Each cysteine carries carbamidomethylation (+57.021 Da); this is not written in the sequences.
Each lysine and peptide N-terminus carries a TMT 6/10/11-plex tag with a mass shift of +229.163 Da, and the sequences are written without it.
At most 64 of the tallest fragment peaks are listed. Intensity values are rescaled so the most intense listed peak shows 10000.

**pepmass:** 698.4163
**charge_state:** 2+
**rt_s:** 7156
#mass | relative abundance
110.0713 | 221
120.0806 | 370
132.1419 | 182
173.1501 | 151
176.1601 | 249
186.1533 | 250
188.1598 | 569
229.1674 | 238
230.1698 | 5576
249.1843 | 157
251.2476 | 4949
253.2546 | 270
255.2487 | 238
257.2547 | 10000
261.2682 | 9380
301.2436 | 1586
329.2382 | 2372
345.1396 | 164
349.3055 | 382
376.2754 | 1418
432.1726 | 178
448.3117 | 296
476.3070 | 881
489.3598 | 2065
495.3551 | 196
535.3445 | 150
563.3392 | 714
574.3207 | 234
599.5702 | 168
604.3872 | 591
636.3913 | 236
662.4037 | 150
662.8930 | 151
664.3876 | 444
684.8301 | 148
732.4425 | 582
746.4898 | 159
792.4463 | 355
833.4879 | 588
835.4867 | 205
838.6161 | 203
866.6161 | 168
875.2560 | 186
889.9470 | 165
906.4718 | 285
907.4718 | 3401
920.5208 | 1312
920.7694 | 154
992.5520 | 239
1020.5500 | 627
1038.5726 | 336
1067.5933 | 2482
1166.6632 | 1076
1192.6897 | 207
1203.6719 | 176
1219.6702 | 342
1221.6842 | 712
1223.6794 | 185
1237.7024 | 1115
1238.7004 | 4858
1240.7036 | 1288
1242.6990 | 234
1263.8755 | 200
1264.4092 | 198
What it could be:
1) VFSTQDLK [99%]
PTMs: only the fixed ones | Elemental formula: C58[13C]8H108N12[15N]2O18 | Theoretical neutral mass: 1394.8175 Da | Precursor mass error: +0.4 ppm | Bond coverage: 7 of 7 | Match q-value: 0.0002 | Observed mass: 1394.818 Da
Assigned peaks:
120.0806 F immonium
230.1698 tag ion
301.2436 a1
329.2382 b1
345.1396 internal TQD
376.2754 y1
432.1726 internal STQD
448.3117 a2
476.3070 b2
489.3598 y2
535.3445 a3
563.3392 b3
604.3872 y3
636.3913 a4
664.3876 b4
732.4425 y4
792.4463 b5
833.4879 y5
907.4718 b6
920.5208 y6
1020.5500 b7
1067.5933 y7

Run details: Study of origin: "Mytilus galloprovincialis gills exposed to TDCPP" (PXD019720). The sample is from Mytilus galloprovincialis. The enzyme used for digestion was trypsin. Instrument for these spectra: LTQ Orbitrap Elite.